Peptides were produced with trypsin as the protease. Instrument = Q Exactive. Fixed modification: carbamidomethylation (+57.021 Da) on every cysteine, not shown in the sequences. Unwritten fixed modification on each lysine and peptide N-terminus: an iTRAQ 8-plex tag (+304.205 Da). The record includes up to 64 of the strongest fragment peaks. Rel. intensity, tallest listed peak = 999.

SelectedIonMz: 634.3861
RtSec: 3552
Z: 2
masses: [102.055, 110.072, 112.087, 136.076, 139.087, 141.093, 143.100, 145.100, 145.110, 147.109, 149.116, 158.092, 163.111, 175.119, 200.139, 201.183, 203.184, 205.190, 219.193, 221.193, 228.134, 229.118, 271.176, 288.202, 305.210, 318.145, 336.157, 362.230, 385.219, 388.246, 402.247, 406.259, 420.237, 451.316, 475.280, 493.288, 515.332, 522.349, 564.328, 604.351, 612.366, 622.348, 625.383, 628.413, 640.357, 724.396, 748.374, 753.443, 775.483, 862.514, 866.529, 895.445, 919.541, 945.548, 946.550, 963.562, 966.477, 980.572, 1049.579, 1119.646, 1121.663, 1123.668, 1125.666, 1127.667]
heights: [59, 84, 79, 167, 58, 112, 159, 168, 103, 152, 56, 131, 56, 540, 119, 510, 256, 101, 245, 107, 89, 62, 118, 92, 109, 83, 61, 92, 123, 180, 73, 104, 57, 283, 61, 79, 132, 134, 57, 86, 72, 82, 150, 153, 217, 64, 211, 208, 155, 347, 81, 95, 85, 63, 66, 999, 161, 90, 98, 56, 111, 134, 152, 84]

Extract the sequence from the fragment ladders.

For the precursor at m/z 634.3861 in charge state 2+, the neutral mass is 1266.758 Da.

For the y series, read from the C-terminus and start from water plus a proton (19.018):
y1 175.119: +156.101 = R
y2 288.202: +113.083 = L/I
y3 402.247: +114.045 = N
y4 515.332: +113.085 = L/I
y5 628.413: +113.081 = L/I
y6 775.483: +147.070 = F
y7 862.514: +87.031 = S
The gap from the last y ion to the whole peptide (MH+) is 405.25, which corresponds to T with the terminal +304.21

b ladder, read from the N-terminal end, beginning with a proton (1.007):
b1 406.259: +405.252 = T with the terminal +304.21
b2 493.288: +87.029 = S
b3 640.357: +147.069 = F
b4 753.443: +113.086 = L/I
b5 866.529: +113.086 = L/I
b6 980.572: +114.043 = N
MH+ minus water minus the last b ion: 269.18 = possibly L/I + R (order not shown)

TSFLLNLR, calculated mass 1266.760 Da, is the peptide that was matched. The mass differences alone cannot distinguish L from I.

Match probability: 0.99
Matched peaks: 112.087 -> imm R-NH3 | 158.092 -> y1-NH3 | 175.119 -> y1 | 200.139 -> int. LN-CO | 228.134 -> int. LN | 271.176 -> y2-NH3 | 288.202 -> y2 | 305.210 -> whole tag | 385.219 -> y3-NH3 | 388.246 -> y6^2 | 402.247 -> y3 | 406.259 -> b1 | 475.280 -> b2-H2O | 493.288 -> b2 | 515.332 -> y4 | 612.366 -> a3 | 622.348 -> b3-H2O | 625.383 -> parent-H2O^2 | 628.413 -> y5 | 640.357 -> b3 | 753.443 -> b4 | 775.483 -> y6 | 862.514 -> y7 | 866.529 -> b5 | 980.572 -> b6